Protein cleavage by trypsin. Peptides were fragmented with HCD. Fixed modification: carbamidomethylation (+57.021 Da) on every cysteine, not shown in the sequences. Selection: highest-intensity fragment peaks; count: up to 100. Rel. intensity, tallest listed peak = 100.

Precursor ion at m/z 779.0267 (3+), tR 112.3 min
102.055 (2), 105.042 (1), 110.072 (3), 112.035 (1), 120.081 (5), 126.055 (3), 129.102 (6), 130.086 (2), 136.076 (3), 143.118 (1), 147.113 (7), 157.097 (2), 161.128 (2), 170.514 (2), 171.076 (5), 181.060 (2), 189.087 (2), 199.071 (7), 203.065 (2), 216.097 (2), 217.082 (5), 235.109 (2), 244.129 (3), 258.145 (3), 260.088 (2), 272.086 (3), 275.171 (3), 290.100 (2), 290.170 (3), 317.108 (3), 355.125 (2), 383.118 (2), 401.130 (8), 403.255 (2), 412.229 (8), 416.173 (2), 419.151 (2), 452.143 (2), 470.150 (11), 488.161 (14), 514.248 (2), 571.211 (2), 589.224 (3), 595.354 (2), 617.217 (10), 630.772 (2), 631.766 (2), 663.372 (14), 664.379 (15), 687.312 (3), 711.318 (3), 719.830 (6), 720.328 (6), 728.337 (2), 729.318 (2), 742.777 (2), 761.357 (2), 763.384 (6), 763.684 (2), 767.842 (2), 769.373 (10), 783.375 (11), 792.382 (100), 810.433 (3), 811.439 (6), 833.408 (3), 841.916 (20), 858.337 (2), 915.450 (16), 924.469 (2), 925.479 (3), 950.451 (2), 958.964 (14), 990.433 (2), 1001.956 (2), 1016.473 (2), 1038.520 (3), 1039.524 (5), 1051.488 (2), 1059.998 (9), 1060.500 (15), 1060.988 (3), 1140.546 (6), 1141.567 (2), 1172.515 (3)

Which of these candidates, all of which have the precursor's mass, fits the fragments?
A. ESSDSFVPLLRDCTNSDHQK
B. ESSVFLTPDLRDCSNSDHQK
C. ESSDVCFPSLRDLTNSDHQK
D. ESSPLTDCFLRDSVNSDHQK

A.

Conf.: 99%
Annotation:
147.113 y1
275.171 y2
412.229 y3
728.337 y6
630.772 y10²⁺
687.312 y11²⁺
792.382 y13²⁺
841.916 y14²⁺
915.450 y15²⁺
958.964 y16²⁺
1016.473 y17²⁺
1059.998 y18²⁺
217.082 b2
129.102 y1-H2O
130.086 y1-NH3
258.145 y2-NH3
783.375 y13-H2O²⁺
833.408 y14-NH3²⁺
950.451 y16-NH3²⁺
1051.488 y18-NH3²⁺
199.071 b2-H2O
401.130 b4-H2O
488.161 b5-H2O
102.055 a1
189.087 a2
203.065 SD internal
216.097 TN internal
235.109 SF internal
272.086 SSD-H2O internal
290.100 SSD internal
317.108 NSD internal
595.354 PLLRD internal
110.072 H immonium
120.081 F immonium
1060.500 y18²⁺ 13C